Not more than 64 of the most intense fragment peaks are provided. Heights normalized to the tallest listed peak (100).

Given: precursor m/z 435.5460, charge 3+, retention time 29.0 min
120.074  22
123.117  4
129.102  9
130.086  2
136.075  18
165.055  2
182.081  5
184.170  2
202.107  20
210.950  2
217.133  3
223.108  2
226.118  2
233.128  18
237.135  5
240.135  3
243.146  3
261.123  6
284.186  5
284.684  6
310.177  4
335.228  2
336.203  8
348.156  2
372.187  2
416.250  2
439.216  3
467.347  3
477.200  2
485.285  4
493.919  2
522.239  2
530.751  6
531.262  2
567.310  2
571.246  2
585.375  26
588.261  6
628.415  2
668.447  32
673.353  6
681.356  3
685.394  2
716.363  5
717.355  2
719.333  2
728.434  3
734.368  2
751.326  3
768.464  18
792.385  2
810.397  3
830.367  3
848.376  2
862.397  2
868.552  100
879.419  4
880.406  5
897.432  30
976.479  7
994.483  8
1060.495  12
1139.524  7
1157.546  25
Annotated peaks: 182.081 [y_1 +Y]; 310.177 [y_2 +K]; 439.216 [y_3 +E]; 567.310 [y_4 +K]; 681.356 [y_5 +N]; 810.397 [y_6 +E]; 897.432 [y_7 +S]; 1060.495 [y_8 +Y]; 530.751 [y_8^2]; 1157.546 [y_9 +P]; 792.385 [y_6-H2O]; 879.419 [y_7-H2O]; 880.406 [y_7-NH3]; 522.239 [y_8-NH3^2]; 217.133 [a_2]; 348.156 [internal PYS]; 372.187 [internal ENK]; 477.200 [internal PYSE]; 719.333 [internal PYSENK]; 136.075 [immonium Y]
Candidates, best first:
- FPYSENKEKY: very high
PTMs: none | Elemental formula: C61H85N13O19 | Monoisotopic mass: 1303.6085 Da | Intensity explained: 27% | Backbone bonds with an ion: 9 of 9 | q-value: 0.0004 | Protein's organism: Homo sapiens

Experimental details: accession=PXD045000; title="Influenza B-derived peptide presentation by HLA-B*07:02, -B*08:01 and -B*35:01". Sample organism: Homo sapiens. Sample conditions: strain: C1R.B*35:01; material: B-lymphoblastoid cells; genotype: transfected with HLA-B*35:01; treatment: uninfected; extract: HLA class I peptides immunopurified with W6/32 antibody; fraction: pool 2. Take into account that no protease digestion was applied to these peptides. Instrument: Q Exactive.